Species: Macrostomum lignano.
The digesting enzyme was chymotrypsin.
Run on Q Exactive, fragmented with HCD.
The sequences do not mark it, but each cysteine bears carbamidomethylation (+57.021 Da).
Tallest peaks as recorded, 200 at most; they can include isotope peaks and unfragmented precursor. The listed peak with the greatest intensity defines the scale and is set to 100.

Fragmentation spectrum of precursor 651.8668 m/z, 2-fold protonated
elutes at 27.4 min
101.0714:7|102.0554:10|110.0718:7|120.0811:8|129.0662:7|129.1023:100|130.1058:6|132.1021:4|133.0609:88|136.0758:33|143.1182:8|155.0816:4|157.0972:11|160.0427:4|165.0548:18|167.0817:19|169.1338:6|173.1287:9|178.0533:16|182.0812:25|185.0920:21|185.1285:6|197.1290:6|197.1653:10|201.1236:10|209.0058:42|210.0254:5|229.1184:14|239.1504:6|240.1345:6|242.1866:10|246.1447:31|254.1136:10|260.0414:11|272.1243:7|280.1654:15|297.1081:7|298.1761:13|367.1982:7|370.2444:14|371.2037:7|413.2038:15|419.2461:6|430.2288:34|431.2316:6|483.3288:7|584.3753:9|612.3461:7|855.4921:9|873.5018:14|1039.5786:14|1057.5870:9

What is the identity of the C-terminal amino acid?
N, that is, asparagine.

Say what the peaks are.
y1 +N 133.0609 | y2 +L 246.1447 | y4 +PS 430.2288 | b3 +KQI 370.2444 | b4 +L 483.3288 | b5 +T 584.3753 | b8 +TTS 873.5018 | b10 +PS 1057.5870 | y2-NH3 229.1184 | y4-NH3 413.2038 | b2-H2O 239.1504 | b2-NH3 240.1345 | b8-H2O 855.4921 | b10-H2O 1039.5786 | int(SPS-H2O) 254.1136 | int(SPS) 272.1243 | int(PSL-H2O) 280.1654 | int(PSL) 298.1761 | immonium Q 101.0714 | y4 isotope 431.2316

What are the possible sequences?
KQILTTTSPSLN
Confidence in the match: 0.99

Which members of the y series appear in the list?
y1, y2 and y4.